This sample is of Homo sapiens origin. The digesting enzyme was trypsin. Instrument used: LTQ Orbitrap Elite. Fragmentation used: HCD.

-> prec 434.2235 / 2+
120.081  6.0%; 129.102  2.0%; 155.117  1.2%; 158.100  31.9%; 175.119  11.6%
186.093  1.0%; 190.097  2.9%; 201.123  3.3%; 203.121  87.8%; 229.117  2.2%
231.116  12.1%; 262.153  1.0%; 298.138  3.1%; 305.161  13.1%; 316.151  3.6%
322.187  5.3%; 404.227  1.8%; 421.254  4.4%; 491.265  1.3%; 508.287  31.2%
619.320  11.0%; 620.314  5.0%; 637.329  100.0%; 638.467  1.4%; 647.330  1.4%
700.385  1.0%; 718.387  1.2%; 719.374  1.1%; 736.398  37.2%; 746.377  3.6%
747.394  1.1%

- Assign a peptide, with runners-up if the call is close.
  * MVESVFR | 0.99

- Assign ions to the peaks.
  m/z 175.119: y1
m/z 322.187: y2
m/z 421.254: y3
m/z 508.287: y4
m/z 637.329: y5
m/z 736.398: y6
m/z 231.116: b2
m/z 305.161: y2-NH3
m/z 404.227: y3-NH3
m/z 491.265: y4-NH3
m/z 619.320: y5-H2O
m/z 718.387: y6-H2O
m/z 719.374: y6-NH3
m/z 203.121: a2
m/z 201.123: int VE-CO
m/z 229.117: int VE
m/z 298.138: int VES-H2O
m/z 316.151: int VES
m/z 120.081: imm. F

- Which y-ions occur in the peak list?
  y1, y2, y3, y4, y5 and y6.

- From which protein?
  RAS guanyl-releasing protein 2 (RASGRP2, Q7LDG7), residues 430 to 436.

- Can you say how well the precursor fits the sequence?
  Computed m/z 434.2233, giving +0.5 ppm error.

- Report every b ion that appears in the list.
  b2.